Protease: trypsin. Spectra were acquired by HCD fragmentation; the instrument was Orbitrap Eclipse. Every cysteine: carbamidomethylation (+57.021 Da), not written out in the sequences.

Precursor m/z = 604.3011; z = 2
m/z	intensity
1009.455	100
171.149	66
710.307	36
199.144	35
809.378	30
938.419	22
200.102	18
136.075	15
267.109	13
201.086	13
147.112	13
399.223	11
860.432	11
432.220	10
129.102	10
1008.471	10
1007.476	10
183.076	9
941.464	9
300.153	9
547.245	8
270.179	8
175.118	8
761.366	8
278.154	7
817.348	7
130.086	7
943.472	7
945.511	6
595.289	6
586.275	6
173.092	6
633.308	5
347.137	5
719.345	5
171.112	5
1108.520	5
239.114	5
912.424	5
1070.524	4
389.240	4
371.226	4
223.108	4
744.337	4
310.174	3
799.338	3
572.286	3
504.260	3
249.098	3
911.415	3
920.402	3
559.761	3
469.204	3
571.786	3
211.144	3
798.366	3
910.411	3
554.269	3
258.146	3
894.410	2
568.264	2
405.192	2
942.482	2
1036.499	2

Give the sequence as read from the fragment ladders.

Given a precursor m/z of 604.3011 and a charge of 2+, the neutral mass equals 1206.588 Da.

From the C-terminus, the y series, with water plus one proton (19.018) as its origin:
y1 175.118: +156.100 = R
y3 432.220: +257.102 = a gap consistent with A + W, or C(+57.02) + P, or E + Q
y4 547.245: +115.025 = D
y5 710.307: +163.062 = Y
y6 809.378: +99.071 = V
y7 938.419: +129.041 = E
y8 1009.455: +71.036 = A
y9 1108.520: +99.065 = V
Final y -> MH+: 99.07 = V

Reading the b ions from the N-terminus, with a proton (1.007) as the start:
b2 199.144: +198.137 = maybe V + V
b3 270.179: +71.035 = A
b4 399.223: +129.044 = E

Putting the steps together: VVAEVYD[257.102]R. This is not a full sequence.

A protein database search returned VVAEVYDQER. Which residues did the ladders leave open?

Gap 257.102 -> QE (257.101)
The whole peptide comes to 1206.588 Da, against 1206.588 measured.

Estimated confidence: 99%
Peak labels: 175.118 (y1); 432.220 (y3); 547.245 (y4); 710.307 (y5); 809.378 (y6); 405.192 (y6 2+); 938.419 (y7); 1009.455 (y8); 1108.520 (y9); 199.144 (b2); 270.179 (b3); 399.223 (b4); 920.402 (y7-H2O); 171.149 (a2); 371.226 (a4); 595.289 (precursor-H2O 2+); 171.112 (int. VA); 173.092 (int. AE-CO); 183.076 (int. AE-H2O); 201.086 (int. AE); 300.153 (int. VAE); 136.075 (immonium Y)